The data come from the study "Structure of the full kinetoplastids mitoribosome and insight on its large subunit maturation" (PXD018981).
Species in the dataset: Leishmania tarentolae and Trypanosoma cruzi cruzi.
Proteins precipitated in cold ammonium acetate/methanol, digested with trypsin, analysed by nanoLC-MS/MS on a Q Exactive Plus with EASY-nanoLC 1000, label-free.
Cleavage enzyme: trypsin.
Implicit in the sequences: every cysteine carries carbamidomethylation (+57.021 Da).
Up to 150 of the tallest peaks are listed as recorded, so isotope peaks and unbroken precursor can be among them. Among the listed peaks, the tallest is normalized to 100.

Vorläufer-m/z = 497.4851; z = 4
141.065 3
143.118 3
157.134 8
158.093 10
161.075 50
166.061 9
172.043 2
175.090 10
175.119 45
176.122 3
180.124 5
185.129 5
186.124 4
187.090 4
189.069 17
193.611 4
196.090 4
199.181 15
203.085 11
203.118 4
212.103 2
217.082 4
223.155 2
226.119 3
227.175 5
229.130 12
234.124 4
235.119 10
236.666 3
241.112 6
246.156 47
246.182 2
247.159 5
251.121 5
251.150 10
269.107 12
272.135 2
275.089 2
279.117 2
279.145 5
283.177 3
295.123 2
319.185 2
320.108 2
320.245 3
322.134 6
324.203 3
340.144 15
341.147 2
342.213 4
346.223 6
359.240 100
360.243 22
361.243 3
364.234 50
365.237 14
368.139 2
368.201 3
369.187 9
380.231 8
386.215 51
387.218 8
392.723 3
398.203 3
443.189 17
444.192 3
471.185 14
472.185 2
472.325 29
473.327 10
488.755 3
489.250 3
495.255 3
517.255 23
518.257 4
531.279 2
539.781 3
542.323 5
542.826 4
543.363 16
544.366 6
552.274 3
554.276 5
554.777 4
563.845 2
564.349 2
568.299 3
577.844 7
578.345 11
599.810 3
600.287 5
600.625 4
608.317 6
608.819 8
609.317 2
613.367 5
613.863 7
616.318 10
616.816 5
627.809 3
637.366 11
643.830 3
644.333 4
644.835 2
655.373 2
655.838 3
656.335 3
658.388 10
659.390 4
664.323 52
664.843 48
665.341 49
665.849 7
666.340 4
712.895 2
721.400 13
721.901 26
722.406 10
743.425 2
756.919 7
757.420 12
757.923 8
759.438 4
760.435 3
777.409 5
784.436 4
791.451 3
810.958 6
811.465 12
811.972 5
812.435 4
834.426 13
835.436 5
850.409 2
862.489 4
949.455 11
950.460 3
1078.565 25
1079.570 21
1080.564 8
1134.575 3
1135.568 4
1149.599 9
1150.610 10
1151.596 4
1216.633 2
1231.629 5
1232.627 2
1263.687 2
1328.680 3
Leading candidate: GMMAMHPPGKDGIFMPNR
P(correct): 0.99
Mods: none
Chemical formula: C85H135N25O22S4
Precursor error: +0.8 ppm
Intensity explained: 37%
Cleavages seen: 13 of 17
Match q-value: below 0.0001
Organism: Leishmania tarentolae
Observed mass: 1985.911 Da
Order not shown by the fragments: G1-M2, A4-M5, G9-K10, P16-N17
Matched peaks: y1-NH3 at 158.093, a2 at 161.075, y1 at 175.119, y1 isotope at 176.122, b2 at 189.069, y3++ at 193.611, y2-NH3 at 272.135, internal PGK at 283.177, b3 at 320.108, internal AMH at 340.144, internal AMH isotope at 341.147, y3-H2O at 368.201, y3-NH3 at 369.187, internal PPGK at 380.231, y3 at 386.215, y3 isotope at 387.218, internal PGKD at 398.203, internal MAMH at 471.185, internal MAMH isotope at 472.185, y13+++ at 489.250, internal PPGKD at 495.255, y4 at 517.255, y4 isotope at 518.257, internal PPGKDG at 552.274, y16+++ at 600.287, y16+++ isotope at 600.625, y11++ at 616.318, y11++ isotope at 616.816, y12-H2O++ at 655.838, y12-NH3++ at 656.335, y5 at 664.323, y12++ at 664.843, y12++ isotope at 665.341, y6 at 777.409, y7 at 834.426, y7 isotope at 835.436, y8 at 949.455, y8 isotope at 950.460, y10 at 1134.575, y11 at 1231.629, y11 isotope at 1232.627, y12 at 1328.680